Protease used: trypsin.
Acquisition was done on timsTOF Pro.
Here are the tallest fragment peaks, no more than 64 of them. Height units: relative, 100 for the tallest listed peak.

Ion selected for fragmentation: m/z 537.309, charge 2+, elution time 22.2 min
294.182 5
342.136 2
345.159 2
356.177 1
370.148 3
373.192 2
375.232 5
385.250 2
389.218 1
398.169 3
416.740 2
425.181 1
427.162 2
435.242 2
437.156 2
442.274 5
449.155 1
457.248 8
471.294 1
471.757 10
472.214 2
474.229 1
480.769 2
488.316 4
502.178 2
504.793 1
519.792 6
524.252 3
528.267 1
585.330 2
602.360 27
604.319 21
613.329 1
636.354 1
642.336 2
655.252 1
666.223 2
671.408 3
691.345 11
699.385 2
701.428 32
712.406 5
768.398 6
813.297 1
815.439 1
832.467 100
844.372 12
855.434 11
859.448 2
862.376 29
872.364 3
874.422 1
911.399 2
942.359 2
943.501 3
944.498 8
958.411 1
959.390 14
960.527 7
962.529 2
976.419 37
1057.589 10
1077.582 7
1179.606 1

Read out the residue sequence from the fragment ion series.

Precursor at m/z 537.309 and 2+, hence neutral mass 1072.603 Da.

y ladder, read from the C-terminal end, beginning with water plus a proton (19.018):
y ion 375.232: +356.214 = an unread stretch
y ion 488.316: +113.084 = L/I
y ion 602.360: +114.044 = N
y ion 701.428: +99.068 = V
y ion 832.467: +131.039 = M
y ion 960.527: +128.060 = Q
From: last y ion; to: whole peptide (MH+); difference: 113.08 = L/I

The b series is read from the N-terminus and starts from a proton (1.007):
b ion 373.192: +372.185 = an unread stretch
b ion 699.385: +326.193 = an unread stretch
(MH+ - H2O) less the final b ion: 356.22 = an unread stretch

Sequence with mass gaps: LQMVNL<gap 356.214>. L is written for L/I.

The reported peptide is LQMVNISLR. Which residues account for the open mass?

- SLR: calculated 356.217, observed 356.214
The whole peptide comes to 1072.606 Da, against 1072.603 measured.

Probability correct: 0.99
Fragment ions: 375.232 = y3 | 488.316 = y4 | 602.360 = y5 | 701.428 = y6 | 832.467 = y7 | 416.740 = y7^2 | 960.527 = y8 | 480.769 = y8^2 | 373.192 = b3 | 699.385 = b6 | 471.294 = y4-NH3 | 585.330 = y5-NH3 | 815.439 = y7-NH3 | 943.501 = y8-NH3 | 471.757 = y8-H2O^2 | 768.398 = b7-H2O | 345.159 = internal MVN